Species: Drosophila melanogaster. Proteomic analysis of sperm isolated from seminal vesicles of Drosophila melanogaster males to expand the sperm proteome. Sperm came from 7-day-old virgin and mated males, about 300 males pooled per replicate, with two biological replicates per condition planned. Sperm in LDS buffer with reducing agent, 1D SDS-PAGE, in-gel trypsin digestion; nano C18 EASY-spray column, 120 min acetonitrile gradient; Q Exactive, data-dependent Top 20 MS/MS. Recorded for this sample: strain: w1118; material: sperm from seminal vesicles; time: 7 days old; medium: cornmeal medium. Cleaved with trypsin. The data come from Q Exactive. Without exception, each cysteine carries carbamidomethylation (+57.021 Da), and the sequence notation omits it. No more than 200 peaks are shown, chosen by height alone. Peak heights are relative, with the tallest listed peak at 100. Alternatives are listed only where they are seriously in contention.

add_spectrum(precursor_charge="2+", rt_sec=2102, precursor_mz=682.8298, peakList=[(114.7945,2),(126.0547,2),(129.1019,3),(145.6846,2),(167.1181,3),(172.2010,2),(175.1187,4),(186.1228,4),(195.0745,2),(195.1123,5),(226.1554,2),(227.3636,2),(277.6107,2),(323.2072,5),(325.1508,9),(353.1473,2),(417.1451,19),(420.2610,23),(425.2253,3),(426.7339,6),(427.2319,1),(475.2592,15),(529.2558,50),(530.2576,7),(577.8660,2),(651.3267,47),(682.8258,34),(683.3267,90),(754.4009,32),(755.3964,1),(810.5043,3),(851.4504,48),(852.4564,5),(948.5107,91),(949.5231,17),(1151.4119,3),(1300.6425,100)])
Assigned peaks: 175.1187: y1 +R, 529.2558: y4 +PPC, 754.4009: y6 +PK, 851.4504: y7 +P, 948.5107: y8 +P, 417.1451: b4, 195.0745: b2-H2O, 353.1473: b4-CH4SO, 682.8258: precursor²⁺, 167.1181: internal-PP-CO, 195.1123: internal-PP, 226.1554: internal-PK, 323.2072: internal-PPK, 420.2610: internal-PPPK, 530.2576: y4 iso1, 852.4564: y7 iso1
Possible sequences:
  (-17.03)-QTGM(+15.99)PPPKPPCR	90%
Molecular formula: C58H93N17O17S2
Monoisotopic mass: 1363.6377 Da
Share of listed intensity explained: 51%
Cleavages seen: 5 of 11
Residues the ladder does not order: Q1-M4, P7-K8, P9-C11